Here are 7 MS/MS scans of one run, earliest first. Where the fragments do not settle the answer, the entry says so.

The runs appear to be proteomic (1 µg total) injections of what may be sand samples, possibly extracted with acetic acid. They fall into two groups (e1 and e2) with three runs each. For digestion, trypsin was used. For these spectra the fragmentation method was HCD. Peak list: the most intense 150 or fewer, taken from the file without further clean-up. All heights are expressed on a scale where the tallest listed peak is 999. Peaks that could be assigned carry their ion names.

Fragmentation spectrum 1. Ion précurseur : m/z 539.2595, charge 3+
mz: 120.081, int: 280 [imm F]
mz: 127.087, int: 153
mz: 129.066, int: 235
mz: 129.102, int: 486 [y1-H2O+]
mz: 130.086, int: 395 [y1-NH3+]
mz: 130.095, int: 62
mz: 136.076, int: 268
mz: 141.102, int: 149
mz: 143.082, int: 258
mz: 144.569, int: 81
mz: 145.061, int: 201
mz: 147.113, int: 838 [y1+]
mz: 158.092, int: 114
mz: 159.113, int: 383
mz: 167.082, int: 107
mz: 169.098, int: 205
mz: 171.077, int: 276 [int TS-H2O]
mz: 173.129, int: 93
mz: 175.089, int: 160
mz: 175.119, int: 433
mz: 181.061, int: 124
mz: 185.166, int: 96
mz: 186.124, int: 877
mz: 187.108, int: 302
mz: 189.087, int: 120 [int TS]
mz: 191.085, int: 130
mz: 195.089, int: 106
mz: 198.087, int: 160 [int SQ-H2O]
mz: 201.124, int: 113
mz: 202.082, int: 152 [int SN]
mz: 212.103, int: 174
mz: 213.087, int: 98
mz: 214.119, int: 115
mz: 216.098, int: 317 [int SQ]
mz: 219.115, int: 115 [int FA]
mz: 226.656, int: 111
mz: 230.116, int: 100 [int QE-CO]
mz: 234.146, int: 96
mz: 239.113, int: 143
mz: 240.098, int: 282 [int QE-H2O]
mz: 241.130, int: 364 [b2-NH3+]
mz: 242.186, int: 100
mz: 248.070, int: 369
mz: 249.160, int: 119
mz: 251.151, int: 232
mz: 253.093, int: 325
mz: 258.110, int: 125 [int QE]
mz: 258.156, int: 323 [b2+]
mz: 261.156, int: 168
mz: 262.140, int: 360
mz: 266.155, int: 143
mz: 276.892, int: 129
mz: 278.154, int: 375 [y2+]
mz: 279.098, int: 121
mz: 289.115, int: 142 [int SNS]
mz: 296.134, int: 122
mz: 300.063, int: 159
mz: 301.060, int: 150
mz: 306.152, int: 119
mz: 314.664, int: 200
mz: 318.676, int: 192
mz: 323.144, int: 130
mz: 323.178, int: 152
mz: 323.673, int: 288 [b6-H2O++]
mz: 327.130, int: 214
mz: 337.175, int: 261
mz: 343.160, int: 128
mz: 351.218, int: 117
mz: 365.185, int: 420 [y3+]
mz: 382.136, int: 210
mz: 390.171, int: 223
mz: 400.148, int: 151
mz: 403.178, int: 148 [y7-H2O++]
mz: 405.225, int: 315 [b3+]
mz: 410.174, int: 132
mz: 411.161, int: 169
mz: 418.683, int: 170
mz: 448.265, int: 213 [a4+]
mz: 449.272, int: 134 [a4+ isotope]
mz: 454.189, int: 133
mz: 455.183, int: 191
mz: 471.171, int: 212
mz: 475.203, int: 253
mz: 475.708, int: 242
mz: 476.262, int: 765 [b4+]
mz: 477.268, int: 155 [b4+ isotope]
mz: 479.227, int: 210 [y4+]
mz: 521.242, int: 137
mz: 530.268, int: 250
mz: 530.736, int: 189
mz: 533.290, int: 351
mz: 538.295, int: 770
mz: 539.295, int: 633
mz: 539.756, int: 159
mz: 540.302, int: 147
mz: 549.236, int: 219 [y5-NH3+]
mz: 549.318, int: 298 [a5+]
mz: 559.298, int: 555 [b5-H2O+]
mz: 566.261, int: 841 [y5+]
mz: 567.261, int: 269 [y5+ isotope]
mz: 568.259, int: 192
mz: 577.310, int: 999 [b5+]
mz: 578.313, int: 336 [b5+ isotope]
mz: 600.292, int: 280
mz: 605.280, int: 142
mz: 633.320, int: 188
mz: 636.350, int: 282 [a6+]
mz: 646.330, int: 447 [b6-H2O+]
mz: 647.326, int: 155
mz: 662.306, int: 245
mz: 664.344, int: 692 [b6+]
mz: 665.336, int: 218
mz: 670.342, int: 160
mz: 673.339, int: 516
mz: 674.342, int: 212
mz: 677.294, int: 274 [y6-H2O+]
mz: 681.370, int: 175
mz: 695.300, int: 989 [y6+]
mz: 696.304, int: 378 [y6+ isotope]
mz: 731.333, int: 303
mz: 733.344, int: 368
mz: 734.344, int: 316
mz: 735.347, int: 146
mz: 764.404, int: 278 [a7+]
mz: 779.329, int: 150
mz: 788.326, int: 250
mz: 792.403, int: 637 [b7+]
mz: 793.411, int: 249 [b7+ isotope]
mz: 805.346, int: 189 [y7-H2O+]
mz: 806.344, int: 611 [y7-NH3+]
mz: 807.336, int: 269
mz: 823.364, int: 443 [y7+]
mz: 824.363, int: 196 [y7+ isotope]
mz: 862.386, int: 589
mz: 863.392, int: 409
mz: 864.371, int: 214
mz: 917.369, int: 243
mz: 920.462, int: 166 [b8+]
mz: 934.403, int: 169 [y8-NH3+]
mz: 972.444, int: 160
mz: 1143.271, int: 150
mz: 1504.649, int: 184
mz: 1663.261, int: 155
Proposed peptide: TRFATSQQESNSMK via the M+1 peak [confident]
Theoretical neutral mass: 1613.7468 Da
Share of listed intensity explained: 45%

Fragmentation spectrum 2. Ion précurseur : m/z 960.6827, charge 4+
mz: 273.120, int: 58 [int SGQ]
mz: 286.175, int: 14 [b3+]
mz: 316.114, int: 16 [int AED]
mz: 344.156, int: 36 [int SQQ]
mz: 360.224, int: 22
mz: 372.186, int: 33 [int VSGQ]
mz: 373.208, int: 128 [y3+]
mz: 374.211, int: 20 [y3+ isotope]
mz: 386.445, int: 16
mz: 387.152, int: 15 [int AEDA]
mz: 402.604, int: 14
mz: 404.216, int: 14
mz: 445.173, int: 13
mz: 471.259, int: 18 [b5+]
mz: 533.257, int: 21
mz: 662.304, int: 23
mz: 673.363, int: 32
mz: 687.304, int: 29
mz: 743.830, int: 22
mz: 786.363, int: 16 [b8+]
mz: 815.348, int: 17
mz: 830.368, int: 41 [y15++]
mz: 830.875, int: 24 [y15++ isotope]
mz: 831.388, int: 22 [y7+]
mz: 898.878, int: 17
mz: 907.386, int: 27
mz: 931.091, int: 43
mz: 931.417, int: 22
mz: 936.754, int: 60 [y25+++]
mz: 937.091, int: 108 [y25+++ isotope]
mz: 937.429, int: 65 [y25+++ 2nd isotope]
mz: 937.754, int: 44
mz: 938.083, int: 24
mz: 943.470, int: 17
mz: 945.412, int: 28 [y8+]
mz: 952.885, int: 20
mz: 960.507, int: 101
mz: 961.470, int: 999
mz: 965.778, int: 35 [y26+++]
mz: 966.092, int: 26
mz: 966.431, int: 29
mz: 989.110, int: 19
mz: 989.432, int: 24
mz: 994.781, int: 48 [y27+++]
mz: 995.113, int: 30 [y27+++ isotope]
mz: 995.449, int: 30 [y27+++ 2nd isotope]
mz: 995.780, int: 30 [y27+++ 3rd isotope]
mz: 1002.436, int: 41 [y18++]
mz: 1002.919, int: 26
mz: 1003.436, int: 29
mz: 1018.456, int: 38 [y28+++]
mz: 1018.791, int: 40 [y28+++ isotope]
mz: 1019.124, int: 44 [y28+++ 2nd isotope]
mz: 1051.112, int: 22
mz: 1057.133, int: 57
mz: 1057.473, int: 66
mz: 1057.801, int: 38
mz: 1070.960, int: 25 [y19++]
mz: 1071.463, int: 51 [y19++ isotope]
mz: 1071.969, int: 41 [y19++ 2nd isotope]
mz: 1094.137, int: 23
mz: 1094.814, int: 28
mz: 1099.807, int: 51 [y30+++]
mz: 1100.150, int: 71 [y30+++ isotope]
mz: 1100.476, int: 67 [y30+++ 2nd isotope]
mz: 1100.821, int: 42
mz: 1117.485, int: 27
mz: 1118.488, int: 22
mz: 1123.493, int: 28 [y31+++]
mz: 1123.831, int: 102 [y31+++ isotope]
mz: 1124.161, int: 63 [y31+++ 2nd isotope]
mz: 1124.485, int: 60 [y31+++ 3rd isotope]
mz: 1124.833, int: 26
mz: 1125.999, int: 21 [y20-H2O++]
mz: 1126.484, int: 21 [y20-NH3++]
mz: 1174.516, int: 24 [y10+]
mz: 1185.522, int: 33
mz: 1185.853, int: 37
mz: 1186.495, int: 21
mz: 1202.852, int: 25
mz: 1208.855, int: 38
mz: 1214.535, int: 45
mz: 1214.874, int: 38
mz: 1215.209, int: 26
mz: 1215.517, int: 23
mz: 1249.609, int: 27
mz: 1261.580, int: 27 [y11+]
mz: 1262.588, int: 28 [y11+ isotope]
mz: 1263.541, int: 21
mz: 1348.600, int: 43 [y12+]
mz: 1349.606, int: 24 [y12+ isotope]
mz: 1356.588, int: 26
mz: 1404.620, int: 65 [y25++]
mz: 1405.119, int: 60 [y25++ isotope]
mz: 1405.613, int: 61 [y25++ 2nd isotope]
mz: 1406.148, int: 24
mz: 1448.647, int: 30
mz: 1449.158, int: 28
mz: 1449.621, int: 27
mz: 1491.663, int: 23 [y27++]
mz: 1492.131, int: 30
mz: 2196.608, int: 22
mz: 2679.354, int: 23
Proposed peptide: VVSGQAEDASSPSQQVQHTQDSSHSSTQNENSQPEK via the M+1 peak [fairly confident]
Theoretical neutral mass: 3837.6910 Da
Share of listed intensity explained: 44%

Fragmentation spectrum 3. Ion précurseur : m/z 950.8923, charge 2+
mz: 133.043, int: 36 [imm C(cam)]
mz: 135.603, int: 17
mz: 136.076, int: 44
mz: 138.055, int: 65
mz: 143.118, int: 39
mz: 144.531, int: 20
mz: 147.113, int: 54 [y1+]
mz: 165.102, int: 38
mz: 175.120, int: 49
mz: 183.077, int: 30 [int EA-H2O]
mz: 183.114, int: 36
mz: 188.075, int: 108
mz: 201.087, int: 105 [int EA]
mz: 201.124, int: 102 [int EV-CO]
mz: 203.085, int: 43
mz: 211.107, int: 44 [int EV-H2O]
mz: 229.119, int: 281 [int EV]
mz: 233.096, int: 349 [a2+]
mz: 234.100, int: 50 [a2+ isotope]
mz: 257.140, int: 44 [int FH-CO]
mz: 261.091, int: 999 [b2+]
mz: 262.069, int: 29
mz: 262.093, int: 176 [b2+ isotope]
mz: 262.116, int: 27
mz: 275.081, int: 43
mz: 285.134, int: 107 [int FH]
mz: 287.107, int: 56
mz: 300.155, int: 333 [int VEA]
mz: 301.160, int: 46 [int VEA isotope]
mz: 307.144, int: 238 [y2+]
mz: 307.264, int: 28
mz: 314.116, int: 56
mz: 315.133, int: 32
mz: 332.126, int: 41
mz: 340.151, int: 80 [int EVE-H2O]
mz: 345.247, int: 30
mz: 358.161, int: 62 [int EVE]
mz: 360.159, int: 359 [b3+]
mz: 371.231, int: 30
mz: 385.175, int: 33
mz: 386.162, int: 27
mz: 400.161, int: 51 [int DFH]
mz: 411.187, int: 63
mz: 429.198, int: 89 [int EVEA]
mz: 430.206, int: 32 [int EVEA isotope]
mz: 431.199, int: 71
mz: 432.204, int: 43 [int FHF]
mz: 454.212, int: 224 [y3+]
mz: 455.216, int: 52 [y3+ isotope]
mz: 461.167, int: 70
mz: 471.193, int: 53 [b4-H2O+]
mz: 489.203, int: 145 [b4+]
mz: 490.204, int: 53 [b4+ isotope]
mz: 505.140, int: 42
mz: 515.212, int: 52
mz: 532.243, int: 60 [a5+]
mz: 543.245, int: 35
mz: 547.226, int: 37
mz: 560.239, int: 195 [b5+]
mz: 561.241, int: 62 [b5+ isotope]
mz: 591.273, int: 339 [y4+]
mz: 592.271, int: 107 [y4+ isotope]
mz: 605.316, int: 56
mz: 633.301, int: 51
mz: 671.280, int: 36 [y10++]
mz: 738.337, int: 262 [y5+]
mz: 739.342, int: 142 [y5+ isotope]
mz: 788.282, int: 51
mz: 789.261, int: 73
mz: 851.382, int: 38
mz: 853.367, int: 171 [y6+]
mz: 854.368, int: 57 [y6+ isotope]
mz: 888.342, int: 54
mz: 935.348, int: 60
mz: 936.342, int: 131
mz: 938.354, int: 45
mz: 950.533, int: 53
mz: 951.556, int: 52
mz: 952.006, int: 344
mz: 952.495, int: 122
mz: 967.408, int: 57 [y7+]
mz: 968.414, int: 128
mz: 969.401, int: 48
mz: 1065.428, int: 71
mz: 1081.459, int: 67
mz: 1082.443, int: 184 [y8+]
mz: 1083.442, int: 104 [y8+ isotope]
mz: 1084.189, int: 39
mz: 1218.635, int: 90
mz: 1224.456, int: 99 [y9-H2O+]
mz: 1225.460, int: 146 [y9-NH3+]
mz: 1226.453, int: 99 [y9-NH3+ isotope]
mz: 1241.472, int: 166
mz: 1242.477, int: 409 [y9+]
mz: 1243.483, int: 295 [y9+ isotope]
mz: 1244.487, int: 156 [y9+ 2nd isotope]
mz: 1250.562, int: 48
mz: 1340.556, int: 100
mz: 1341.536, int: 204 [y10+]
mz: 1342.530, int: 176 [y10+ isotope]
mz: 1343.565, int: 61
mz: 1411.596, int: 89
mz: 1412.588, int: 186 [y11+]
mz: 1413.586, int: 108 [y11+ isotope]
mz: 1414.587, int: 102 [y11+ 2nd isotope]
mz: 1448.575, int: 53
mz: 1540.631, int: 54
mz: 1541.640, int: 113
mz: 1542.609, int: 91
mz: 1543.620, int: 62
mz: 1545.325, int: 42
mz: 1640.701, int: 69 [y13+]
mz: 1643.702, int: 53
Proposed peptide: MEVEAVC[Carbamidomethyl]N[Deamidated]NDFHFC[Carbamidomethyl]K [leaning]; or MEVEAVC[Carbamidomethyl]NN[Deamidated]DFHFC[Carbamidomethyl]K [doubtful]
The fragments leave the site open.

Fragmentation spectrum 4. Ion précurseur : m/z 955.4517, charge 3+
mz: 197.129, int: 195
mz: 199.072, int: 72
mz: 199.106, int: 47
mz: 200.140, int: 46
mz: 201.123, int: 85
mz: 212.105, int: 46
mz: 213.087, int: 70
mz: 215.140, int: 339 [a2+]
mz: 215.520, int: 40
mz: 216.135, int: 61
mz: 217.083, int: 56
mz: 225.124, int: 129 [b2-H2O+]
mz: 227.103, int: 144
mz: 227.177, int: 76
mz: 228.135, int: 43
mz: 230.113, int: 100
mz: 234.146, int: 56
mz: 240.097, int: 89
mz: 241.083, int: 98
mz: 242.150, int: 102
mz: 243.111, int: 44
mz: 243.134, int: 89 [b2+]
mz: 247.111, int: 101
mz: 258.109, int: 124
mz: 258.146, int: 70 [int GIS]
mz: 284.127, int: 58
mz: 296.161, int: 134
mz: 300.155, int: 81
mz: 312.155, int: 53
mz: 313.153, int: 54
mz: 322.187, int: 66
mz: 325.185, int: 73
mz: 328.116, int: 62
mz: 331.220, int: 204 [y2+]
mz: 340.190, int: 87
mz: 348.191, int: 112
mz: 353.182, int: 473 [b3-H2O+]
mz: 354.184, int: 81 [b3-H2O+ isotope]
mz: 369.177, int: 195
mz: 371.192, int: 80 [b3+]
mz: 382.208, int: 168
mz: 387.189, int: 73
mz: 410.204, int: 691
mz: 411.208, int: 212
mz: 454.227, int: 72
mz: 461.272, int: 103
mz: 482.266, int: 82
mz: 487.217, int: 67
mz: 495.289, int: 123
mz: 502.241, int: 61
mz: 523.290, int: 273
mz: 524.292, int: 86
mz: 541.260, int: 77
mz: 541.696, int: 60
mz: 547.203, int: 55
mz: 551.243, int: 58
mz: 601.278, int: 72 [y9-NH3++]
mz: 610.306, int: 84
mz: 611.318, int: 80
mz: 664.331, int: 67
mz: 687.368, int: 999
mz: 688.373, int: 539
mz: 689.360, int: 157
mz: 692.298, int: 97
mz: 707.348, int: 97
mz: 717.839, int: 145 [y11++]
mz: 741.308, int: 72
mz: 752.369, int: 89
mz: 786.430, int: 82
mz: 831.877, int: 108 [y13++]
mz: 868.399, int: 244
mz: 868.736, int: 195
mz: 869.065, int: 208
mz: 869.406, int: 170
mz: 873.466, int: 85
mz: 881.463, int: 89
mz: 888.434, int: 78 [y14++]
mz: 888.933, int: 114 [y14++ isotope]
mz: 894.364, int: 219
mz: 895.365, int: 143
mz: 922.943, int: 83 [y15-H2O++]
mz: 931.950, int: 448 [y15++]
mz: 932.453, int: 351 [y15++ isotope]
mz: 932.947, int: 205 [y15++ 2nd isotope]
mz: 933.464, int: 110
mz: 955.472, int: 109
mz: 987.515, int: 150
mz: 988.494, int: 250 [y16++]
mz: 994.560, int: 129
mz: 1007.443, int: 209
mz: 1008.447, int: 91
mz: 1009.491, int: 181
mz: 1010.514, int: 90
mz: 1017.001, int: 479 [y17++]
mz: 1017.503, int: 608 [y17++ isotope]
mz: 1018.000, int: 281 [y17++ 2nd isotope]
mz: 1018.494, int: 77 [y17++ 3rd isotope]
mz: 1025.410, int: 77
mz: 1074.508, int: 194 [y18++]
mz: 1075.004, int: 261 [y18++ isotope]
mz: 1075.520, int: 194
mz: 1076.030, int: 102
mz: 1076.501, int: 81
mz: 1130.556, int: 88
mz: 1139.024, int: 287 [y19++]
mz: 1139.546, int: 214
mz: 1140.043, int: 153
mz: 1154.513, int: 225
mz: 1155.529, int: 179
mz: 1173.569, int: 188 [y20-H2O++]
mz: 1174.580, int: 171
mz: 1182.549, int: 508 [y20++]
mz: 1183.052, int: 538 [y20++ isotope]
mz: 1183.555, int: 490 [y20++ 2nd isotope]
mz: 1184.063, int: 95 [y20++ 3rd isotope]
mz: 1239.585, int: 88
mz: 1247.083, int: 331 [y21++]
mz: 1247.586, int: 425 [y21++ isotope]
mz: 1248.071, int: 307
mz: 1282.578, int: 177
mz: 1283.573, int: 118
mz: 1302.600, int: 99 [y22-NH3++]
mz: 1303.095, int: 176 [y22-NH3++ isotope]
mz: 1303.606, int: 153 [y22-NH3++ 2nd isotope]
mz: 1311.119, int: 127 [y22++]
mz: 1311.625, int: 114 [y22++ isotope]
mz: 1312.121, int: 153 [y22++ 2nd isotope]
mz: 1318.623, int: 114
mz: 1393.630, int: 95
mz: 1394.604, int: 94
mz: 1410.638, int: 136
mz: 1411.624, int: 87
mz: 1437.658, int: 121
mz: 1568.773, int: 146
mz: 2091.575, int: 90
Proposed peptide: EIQESEDGISLVESEWSQLEEDRR via the M+1 peak [confident]
Theoretical neutral mass: 2862.3155 Da
Share of listed intensity explained: 41%

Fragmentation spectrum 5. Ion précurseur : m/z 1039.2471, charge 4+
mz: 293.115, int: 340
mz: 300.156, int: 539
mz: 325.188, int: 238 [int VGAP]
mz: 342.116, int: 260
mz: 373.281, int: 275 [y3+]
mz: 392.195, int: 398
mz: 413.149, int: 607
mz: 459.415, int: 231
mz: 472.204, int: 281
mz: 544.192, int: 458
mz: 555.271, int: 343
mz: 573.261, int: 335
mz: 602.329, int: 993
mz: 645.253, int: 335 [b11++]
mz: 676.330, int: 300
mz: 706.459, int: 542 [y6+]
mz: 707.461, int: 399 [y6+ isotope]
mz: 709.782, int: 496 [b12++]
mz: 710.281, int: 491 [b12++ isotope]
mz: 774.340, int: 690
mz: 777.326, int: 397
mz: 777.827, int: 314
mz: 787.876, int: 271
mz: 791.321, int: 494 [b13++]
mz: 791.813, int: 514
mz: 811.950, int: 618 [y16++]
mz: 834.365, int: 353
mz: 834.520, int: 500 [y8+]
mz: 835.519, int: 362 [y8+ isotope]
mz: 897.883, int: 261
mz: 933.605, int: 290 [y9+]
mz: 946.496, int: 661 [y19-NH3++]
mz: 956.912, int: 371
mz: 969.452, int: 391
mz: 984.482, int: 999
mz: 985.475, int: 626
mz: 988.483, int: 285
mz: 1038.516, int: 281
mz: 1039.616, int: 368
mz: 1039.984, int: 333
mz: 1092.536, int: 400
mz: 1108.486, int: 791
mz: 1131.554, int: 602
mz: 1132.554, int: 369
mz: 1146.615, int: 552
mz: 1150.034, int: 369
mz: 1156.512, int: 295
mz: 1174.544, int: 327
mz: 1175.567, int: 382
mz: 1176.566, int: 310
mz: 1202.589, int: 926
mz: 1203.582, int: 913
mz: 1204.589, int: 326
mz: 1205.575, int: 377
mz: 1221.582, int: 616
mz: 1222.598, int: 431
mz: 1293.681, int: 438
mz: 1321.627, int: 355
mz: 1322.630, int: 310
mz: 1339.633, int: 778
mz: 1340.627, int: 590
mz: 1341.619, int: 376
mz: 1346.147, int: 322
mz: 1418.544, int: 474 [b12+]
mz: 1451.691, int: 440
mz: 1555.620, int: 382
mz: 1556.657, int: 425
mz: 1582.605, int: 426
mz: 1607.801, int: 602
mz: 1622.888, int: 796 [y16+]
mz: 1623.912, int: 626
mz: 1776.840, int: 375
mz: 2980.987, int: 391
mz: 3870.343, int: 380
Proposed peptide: C[Carbamidomethyl]DETHTPIDGYEYIVYEASQSAPVDGASYVGAPHVIIK via the M+2 peak [tentative]

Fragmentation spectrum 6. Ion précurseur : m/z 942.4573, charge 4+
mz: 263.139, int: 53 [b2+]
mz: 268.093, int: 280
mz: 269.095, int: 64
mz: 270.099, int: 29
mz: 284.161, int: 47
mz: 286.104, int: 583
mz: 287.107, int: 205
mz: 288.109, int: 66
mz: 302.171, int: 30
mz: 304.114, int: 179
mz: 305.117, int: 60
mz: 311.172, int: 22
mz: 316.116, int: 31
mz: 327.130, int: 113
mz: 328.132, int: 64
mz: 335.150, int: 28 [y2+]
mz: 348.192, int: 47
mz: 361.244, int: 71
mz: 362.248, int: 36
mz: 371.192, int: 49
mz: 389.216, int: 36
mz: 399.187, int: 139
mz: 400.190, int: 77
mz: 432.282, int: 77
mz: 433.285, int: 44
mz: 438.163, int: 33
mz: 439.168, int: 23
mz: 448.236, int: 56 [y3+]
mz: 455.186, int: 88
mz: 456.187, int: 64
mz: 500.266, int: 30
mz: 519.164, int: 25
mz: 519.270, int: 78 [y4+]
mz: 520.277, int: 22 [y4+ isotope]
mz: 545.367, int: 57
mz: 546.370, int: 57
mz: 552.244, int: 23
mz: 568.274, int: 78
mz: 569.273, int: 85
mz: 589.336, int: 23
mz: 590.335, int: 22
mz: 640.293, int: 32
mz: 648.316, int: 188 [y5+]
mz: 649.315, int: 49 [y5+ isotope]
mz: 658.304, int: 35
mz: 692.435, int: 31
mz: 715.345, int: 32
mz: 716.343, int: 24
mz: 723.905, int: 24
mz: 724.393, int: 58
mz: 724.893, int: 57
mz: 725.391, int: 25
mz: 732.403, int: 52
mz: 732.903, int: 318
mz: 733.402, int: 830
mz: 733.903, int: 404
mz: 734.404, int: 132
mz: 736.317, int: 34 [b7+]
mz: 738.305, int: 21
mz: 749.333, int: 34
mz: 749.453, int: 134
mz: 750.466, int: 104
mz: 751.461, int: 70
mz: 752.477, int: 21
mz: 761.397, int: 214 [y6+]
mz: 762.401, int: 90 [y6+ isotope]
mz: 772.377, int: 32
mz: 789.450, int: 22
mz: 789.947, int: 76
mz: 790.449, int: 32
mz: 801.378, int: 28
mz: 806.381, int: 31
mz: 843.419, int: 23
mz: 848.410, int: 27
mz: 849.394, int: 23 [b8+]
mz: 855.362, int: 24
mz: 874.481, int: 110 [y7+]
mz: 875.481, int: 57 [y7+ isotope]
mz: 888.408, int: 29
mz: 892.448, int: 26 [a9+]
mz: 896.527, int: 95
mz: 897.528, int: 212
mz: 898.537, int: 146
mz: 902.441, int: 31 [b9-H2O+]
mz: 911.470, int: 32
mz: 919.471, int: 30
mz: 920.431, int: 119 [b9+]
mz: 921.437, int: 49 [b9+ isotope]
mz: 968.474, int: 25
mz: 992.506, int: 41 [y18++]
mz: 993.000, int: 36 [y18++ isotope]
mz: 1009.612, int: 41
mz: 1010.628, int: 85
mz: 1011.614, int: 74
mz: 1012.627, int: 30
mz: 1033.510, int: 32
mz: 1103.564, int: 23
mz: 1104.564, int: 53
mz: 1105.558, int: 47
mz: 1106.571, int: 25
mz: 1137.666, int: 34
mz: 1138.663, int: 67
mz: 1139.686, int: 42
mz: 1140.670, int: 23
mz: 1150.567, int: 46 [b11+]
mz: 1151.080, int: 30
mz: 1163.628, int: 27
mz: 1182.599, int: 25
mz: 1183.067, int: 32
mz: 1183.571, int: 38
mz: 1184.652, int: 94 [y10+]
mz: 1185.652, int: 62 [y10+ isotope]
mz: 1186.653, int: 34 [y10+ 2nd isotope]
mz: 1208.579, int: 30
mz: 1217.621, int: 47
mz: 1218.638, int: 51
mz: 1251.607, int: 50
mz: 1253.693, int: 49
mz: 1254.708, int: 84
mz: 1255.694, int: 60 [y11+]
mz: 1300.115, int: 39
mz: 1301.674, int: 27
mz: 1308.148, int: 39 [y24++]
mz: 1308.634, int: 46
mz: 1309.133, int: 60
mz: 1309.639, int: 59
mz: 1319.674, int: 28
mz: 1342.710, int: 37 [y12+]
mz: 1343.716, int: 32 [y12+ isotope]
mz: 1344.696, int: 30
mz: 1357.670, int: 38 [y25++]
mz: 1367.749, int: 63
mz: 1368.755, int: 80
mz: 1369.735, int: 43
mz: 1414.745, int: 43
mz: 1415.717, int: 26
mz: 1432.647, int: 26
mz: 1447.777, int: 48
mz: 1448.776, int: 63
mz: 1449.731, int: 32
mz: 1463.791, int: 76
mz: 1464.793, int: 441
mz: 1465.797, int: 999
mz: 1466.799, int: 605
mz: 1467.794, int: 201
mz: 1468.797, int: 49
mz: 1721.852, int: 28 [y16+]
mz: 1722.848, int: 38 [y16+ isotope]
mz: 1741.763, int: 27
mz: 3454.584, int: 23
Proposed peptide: YVSADEALAMVNSDSDIYVGNHASAPNVLLEALC[Carbamidomethyl]R via the M+2 peak [tentative]; or YVSADEALAMVNSDSDIYVGN[Deamidated]HASAPNVLLEALC[Carbamidomethyl]R via the M+1 peak [tentative]
Deamidation and a 13C precursor both add about 1 Da.

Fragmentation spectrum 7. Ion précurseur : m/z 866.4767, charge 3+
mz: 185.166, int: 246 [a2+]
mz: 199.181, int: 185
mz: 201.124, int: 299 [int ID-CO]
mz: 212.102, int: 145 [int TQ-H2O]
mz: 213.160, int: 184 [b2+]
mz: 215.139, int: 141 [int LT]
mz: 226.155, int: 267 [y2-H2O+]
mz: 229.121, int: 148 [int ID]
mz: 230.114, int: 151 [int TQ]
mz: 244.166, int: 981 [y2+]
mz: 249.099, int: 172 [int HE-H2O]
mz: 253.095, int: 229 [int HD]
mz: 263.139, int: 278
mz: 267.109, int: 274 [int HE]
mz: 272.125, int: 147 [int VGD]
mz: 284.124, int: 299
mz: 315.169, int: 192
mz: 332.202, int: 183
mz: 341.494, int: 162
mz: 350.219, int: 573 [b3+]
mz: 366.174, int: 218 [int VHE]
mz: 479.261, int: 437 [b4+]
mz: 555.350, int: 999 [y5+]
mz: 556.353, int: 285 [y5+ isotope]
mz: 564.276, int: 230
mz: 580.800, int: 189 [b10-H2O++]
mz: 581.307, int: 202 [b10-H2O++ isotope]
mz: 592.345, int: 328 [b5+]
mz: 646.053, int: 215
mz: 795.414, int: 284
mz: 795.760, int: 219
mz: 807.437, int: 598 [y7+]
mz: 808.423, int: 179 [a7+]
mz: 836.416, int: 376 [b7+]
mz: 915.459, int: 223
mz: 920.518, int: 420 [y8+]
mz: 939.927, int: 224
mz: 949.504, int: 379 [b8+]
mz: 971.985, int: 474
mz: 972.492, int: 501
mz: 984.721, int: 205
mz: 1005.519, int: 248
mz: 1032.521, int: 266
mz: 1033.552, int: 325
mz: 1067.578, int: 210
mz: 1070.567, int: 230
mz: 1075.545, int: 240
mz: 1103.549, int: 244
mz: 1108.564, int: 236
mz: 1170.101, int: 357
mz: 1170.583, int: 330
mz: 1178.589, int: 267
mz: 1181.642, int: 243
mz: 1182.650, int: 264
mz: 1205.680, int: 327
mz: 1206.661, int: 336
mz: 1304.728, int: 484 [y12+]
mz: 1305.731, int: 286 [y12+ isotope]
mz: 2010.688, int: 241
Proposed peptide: LVHEIDELTQIVGDIIHDPTLPK via the M+2 peak [confident]
Theoretical neutral mass: 2594.3956 Da
Share of listed intensity explained: 53%